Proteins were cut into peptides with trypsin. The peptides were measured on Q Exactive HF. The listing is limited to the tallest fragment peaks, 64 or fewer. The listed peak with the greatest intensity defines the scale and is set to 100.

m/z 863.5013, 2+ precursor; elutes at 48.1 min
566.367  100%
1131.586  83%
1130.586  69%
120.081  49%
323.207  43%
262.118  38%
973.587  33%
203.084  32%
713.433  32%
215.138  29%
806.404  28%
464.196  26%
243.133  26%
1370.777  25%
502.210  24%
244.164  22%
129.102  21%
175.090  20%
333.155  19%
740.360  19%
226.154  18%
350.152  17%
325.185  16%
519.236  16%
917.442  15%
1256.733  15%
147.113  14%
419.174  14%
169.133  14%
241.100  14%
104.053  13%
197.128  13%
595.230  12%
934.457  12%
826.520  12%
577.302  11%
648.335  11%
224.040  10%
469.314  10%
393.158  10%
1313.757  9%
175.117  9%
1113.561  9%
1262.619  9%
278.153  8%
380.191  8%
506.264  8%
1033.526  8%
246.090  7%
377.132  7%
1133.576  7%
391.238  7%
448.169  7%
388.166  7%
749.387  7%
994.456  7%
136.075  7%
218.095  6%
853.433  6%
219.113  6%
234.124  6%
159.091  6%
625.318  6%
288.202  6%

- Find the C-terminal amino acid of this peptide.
  Lysine, K.

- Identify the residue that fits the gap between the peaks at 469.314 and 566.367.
  Spacing 97.053 -> proline (P), residue mass 97.053.

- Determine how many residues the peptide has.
  Number of residues: 16.

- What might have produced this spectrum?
  ELLGGPSVFIFPPKPK (confidence 0.99)

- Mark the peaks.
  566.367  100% y5
1131.586  83% none
1130.586  69% none
120.081  49% imm. F
323.207  43% PPK internal
262.118  38% none
973.587  33% y8
203.084  32% none
713.433  32% y6
215.138  29% a2
806.404  28% none
464.196  26% none
243.133  26% b2
1370.777  25% y13
502.210  24% none
244.164  22% y2
129.102  21% y1-H2O
175.090  20% none
333.155  19% none
740.360  19% none
226.154  18% y2-H2O
350.152  17% none
325.185  16% LGGP internal
519.236  16% none
917.442  15% none
1256.733  15% y11
147.113  14% y1
419.174  14% none
169.133  14% none
241.100  14% none
104.053  13% none
197.128  13% none
595.230  12% none
934.457  12% none
826.520  12% y7
577.302  11% none
648.335  11% none
224.040  10% none
469.314  10% y4
393.158  10% none
1313.757  9% y12
175.117  9% none
1113.561  9% none
1262.619  9% none
278.153  8% none
380.191  8% none
506.264  8% none
1033.526  8% none
246.090  7% none
377.132  7% none
1133.576  7% none
391.238  7% none
448.169  7% none
388.166  7% none
749.387  7% none
994.456  7% none
136.075  7% none
218.095  6% none
853.433  6% none
219.113  6% none
234.124  6% none
159.091  6% none
625.318  6% none
288.202  6% none

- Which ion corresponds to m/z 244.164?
  m/z 244.164 corresponds to y2, i.e. the last 2 residues (PK), charge 1+.

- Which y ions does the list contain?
  y1, y2, y4, y5, y6, y7, y8, y11, y12 and y13.

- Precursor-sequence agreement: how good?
  The calculated m/z comes out at 863.5005, for an error of +0.9 ppm.

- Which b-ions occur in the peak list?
  b2.